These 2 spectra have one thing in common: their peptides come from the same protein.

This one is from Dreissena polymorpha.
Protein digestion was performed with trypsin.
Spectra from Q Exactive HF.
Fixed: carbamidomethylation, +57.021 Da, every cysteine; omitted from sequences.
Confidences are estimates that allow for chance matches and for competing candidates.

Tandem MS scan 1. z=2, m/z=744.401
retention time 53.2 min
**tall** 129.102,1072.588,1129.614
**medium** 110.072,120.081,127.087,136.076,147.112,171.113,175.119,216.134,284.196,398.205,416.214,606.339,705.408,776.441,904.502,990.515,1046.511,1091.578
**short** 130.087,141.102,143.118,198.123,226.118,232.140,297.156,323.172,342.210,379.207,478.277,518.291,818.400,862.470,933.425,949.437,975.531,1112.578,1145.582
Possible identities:
1. (+42.01)-TSKGPAQAVQVFGR: 0.99
Peak identities: 120.08 imm F | 143.12 int(AV-CO) | 171.11 int(AV) | 175.12 y1+ | 198.12 int(SK-H2O) | 216.13 int(SK) | 226.12 int(GPA) | 232.14 y2+ | 297.16 int(PAQ) | 379.21 y3+ | 398.21 b4-H2O+ | 416.21 b4+ | 478.28 y4+ | 606.34 y5+ | 705.41 y6+ | 776.44 y7+ | 904.50 y8+ | 975.53 y9+ | 1072.59 y10+ | 1091.58 b11-H2O+ | 1112.58 y11-NH3+ | 1129.61 y11+

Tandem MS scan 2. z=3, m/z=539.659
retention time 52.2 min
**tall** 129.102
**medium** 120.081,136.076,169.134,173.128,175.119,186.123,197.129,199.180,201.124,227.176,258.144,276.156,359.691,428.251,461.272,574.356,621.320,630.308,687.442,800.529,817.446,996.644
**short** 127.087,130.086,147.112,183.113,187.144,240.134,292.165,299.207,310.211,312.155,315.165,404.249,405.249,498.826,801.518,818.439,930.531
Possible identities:
1. YKLSEPVLLLGKEK: 0.99
Peak identities: 129.10 y1-H2O+ | 130.09 y1-NH3+ | 136.08 imm Y | 147.11 y1+ | 169.13 int(PV-CO) | 173.13 int(LS-CO) | 183.11 int(LS-H2O) | 186.12 int(GK) | 197.13 int(PV) | 199.18 int(LL-CO) | 201.12 int(LS) | 227.18 int(LL) | 258.14 y2-H2O+ | 276.16 y2+ | 292.17 b2+ | 299.21 int(LGK) | 310.21 int(PVL) | 315.17 int(GKE) | 359.69 b6++ | 404.25 y3+ | 405.25 b3+ | 428.25 int(LGKE) | 461.27 y4+ | 498.83 y9++ | 574.36 y5+ | 621.32 b5+ | 687.44 y6+ | 800.53 y7+ | 817.45 b7+ | 930.53 b8+ | 996.64 y9+

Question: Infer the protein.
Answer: Small ribosomal subunit protein uS9 (DPMN_006283, A0A9D4MRP1).

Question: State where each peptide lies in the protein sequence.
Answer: TSKGPAQAVQVFGR (2-15), YKLSEPVLLLGKEK (49-62).

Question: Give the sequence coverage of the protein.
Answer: Covered residues: 28/146 (19%).